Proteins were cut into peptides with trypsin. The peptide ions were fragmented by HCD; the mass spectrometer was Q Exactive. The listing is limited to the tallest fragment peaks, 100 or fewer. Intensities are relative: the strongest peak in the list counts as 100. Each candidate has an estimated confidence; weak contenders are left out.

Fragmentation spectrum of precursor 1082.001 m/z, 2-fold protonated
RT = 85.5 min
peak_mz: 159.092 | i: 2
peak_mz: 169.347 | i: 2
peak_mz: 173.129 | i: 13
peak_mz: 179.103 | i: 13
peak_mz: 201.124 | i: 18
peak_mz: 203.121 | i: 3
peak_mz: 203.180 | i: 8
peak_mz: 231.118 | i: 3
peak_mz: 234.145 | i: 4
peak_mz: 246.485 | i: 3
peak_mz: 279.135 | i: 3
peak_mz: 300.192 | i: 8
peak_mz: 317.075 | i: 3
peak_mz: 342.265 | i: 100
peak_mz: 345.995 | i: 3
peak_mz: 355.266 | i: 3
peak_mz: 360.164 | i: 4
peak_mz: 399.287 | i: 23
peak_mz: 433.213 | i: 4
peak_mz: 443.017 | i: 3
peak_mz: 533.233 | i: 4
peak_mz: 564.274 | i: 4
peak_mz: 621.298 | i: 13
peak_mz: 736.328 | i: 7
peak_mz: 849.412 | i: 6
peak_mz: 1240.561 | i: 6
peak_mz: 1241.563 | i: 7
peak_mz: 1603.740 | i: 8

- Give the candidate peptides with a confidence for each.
  TVVMESYIDEFIDGSGWSK (near certain)

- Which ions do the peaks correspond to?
  b2 = 201.124 | a2 = 173.129 | y6 = 621.298 | b3 = 300.192 | y14 = 1603.740 | y11 isotope = 1241.563 | y7 = 736.328 | y8 = 849.412 | y11 = 1240.561 | y2 = 234.145 | y5 = 564.274 | W immonium = 159.092

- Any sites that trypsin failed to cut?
  Count: 0.

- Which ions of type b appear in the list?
  b2 and b3.